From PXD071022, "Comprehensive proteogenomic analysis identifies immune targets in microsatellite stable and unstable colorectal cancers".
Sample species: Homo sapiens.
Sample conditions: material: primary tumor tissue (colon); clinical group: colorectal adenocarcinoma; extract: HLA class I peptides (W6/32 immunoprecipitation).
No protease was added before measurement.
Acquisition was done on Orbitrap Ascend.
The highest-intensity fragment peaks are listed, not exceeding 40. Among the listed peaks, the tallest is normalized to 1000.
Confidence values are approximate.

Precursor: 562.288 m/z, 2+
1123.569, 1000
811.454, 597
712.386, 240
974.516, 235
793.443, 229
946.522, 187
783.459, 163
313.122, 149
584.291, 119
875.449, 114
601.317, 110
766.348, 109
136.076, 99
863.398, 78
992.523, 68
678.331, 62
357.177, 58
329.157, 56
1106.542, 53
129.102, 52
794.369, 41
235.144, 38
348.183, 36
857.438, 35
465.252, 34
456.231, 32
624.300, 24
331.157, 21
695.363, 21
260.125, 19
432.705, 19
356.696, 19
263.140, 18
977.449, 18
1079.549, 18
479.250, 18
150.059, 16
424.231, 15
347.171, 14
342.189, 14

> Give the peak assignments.
y1 at 150.059, y2 at 313.122, b3 at 342.189, b4 at 456.231, b5 at 584.291, b6 at 712.386, b6^2+ at 356.696, b7 at 811.454, b8 at 974.516, b6-NH3 at 695.363, b6-NH3^2+ at 348.183, b7-H2O at 793.443, b8-NH3^2+ at 479.250, a7 at 783.459, a8 at 946.522, prec at 1123.569, internal VY-CO at 235.144, internal VY at 263.140, Y immonium at 136.076

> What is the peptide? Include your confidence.
RANNQKVYM, confident

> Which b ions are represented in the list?
b3, b4, b5, b6, b7 and b8.